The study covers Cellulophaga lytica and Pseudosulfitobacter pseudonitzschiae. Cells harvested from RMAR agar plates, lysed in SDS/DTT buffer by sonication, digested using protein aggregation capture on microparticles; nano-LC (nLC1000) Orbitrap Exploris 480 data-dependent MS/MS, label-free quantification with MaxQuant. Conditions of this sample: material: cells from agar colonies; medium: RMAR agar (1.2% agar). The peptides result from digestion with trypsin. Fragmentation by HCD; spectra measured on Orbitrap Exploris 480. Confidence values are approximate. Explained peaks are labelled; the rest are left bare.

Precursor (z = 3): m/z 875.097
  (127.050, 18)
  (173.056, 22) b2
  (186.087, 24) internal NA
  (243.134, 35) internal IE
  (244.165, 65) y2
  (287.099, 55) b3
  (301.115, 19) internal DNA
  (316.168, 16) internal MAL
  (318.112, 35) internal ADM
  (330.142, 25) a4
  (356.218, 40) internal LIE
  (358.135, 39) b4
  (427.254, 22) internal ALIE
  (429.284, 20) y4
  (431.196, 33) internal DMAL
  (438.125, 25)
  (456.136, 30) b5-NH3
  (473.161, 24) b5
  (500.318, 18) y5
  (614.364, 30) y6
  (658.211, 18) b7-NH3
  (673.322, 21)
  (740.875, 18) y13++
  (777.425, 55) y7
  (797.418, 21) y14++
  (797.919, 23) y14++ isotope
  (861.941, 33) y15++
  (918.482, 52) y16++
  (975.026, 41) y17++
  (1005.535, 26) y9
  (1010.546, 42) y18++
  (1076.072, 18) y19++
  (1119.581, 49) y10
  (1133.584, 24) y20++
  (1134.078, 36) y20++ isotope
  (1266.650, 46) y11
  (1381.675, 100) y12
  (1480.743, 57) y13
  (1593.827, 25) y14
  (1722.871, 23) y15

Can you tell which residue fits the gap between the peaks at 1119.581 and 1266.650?
The difference is 147.069, which corresponds to phenylalanine (F), residue mass 147.068.

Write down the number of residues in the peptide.
24 amino acid residues.

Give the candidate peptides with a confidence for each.
  GDNADMALIELVDFNEVYNAGKPK [0.99]

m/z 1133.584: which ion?
m/z 1133.584 is identified as y20++, representing the last 20 residues (DMALIELVDFNEVYNAGKPK), charge 2+.

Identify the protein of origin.
Large ribosomal subunit protein bL17 (rplQ, F0RF19, Cellulophaga lytica), residues 112 to 135.

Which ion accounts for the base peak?
Ion y12 is the peak at m/z 1381.675: the last 12 residues (DFNEVYNAGKPK), charge 1+.